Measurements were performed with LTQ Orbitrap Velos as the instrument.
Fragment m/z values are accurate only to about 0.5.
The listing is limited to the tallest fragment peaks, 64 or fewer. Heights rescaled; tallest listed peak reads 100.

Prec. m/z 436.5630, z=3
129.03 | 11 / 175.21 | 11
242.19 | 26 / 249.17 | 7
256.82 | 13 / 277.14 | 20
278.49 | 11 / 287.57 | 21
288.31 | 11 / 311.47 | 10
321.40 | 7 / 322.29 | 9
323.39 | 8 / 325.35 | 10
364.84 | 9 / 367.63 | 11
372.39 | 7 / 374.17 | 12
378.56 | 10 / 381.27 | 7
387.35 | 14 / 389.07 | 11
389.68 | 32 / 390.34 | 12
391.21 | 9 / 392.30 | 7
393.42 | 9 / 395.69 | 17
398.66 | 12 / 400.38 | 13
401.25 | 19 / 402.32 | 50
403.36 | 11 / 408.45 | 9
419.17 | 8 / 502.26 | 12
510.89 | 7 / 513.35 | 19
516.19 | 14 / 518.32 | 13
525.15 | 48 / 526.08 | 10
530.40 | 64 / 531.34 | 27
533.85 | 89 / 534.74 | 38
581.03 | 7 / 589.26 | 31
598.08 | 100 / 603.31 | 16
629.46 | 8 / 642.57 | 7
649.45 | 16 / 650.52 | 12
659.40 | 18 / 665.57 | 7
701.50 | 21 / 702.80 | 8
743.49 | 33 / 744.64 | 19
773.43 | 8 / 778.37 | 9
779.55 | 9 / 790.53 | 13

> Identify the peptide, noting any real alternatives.
KLC(+57.02)ELVKDM(+15.99)R - 90%

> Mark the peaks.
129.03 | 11 [none] / 175.21 | 11 [y(1)]
242.19 | 26 [b(2)] / 249.17 | 7 [none]
256.82 | 13 [none] / 277.14 | 20 [none]
278.49 | 11 [none] / 287.57 | 21 [none]
288.31 | 11 [none] / 311.47 | 10 [none]
321.40 | 7 [none] / 322.29 | 9 [y(2)]
323.39 | 8 [none] / 325.35 | 10 [none]
364.84 | 9 [none] / 367.63 | 11 [none]
372.39 | 7 [b(6)^2] / 374.17 | 12 [none]
378.56 | 10 [none] / 381.27 | 7 [none]
387.35 | 14 [none] / 389.07 | 11 [none]
389.68 | 32 [y(6)^2] / 390.34 | 12 [none]
391.21 | 9 [none] / 392.30 | 7 [none]
393.42 | 9 [none] / 395.69 | 17 [none]
398.66 | 12 [none] / 400.38 | 13 [none]
401.25 | 19 [none] / 402.32 | 50 [b(3)]
403.36 | 11 [b(3) iso1] / 408.45 | 9 [none]
419.17 | 8 [y(3)-H2O] / 502.26 | 12 [none]
510.89 | 7 [none] / 513.35 | 19 [b(4)-H2O]
516.19 | 14 [none] / 518.32 | 13 [none]
525.15 | 48 [none] / 526.08 | 10 [none]
530.40 | 64 [none] / 531.34 | 27 [none]
533.85 | 89 [y(8)^2] / 534.74 | 38 [none]
581.03 | 7 [none] / 589.26 | 31 [none]
598.08 | 100 [none] / 603.31 | 16 [none]
629.46 | 8 [none] / 642.57 | 7 [none]
649.45 | 16 [none] / 650.52 | 12 [none]
659.40 | 18 [none] / 665.57 | 7 [none]
701.50 | 21 [none] / 702.80 | 8 [none]
743.49 | 33 [b(6)] / 744.64 | 19 [b(6) iso1]
773.43 | 8 [none] / 778.37 | 9 [none]
779.55 | 9 [none] / 790.53 | 13 [none]

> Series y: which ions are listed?
y1, y2, y6 and y8.

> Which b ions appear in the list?
b2, b3 and b6.